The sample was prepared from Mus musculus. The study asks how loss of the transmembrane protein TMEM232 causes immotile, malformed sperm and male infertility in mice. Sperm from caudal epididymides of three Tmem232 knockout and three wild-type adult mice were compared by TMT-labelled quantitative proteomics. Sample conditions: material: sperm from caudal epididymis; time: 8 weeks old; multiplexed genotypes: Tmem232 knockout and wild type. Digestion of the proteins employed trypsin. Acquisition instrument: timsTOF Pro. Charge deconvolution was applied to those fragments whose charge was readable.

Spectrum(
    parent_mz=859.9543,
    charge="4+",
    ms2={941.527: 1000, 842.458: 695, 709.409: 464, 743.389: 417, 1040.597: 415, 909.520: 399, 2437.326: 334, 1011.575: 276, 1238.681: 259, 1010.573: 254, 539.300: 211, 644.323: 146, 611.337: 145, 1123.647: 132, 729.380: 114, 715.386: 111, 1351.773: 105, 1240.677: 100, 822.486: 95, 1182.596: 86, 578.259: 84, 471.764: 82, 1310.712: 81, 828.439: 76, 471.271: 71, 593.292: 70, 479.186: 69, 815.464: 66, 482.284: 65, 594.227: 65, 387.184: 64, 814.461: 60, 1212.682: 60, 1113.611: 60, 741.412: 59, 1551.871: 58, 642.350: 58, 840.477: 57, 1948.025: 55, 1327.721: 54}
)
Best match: ISGEKEVVVVATDYMTYTVIDITSLVAGAVHR
Conf.: near certain
Lower-ranked matches: none close
Mods: none | Formula: C153H250N38O49S | Error: -2.3 ppm | Explained intensity: 77% | Bonds covered: 18 of 31 | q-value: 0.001 | Protein match: Epididymal-specific lipocalin-5 (Lcn5, A2AJB7) | Position in protein: 110-141 | Organism: Mus musculus | Observed mass: 3435.788 Da
Peak assignments:
m/z 941.527: b9
m/z 842.458: b8
m/z 709.409: y7
m/z 743.389: b7
m/z 1040.597: b10
m/z 909.520: y9
m/z 1011.575: y10 iso1
m/z 1238.681: y12
m/z 1010.573: y10
m/z 539.300: y5
m/z 644.323: b6
m/z 611.337: y12-NH3^2+
m/z 1123.647: y11
m/z 1351.773: y13
m/z 822.486: y8
m/z 471.271: b9^2+
m/z 482.284: y4
m/z 387.184: b4
m/z 814.461: a8
m/z 1212.682: b12
m/z 1551.871: y15
m/z 1327.721: b13